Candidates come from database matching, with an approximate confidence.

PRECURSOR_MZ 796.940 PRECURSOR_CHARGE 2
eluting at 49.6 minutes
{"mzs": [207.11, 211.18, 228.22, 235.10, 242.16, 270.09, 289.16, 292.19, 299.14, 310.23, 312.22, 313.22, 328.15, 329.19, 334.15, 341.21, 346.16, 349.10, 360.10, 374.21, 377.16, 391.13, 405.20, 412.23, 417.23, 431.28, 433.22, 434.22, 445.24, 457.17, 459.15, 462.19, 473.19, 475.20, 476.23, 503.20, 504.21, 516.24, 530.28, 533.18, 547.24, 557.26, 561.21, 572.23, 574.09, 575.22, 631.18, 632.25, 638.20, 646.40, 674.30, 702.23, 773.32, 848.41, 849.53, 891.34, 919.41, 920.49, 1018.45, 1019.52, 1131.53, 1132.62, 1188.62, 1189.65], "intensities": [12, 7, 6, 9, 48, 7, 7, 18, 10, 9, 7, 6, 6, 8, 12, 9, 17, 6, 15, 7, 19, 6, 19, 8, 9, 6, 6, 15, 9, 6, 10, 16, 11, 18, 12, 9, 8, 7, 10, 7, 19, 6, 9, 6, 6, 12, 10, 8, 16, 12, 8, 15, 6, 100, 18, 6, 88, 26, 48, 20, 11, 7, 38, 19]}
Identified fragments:
- 346.16: y3 +QAK
- 475.20: y4 +E
- 638.20: y5 +Y
- 848.41: y7 +PL
- 919.41: y8 +A
- 1018.45: y9 +V
- 1131.53: y10 +L
- 1188.62: y11 +G
- 242.16: b3 +GIA
- 405.20: b4 +Y
- 462.19: b5 +G
- 575.22: b6 +L
- 674.30: b7 +V
- 328.15: y3-H2O
- 329.19: y3-NH3
- 457.17: y4-H2O
- 557.26: b6-H2O
- 377.16: a4
- 434.22: a5
- 547.24: a6
- 849.53: y7 M+1
- 920.49: y8 M+1
- 1019.52: y9 M+1
- 1132.62: y10 M+1
- 1189.65: y11 M+1
Peptide matches:
* GIAYGLVAPLYEQAK [99%]
Backbone bonds with an ion: 9 of 14
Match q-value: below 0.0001
Observed mass: 1591.865 Da
Order taken from the database: G1-A3, P9-L10, Q13-K15

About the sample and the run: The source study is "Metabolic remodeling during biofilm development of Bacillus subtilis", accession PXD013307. The origin of the sample is Bacillus subtilis subsp. subtilis NCIB 3610 = ATCC 6051 = DSM 10. The sample: strain: NCIB 3610; material: pellicle biofilm cells; time: 28 h. Enzymatic digestion was performed using trypsin. The method of fragmentation was HCD. Fragment m/z values are accurate only to about 0.5.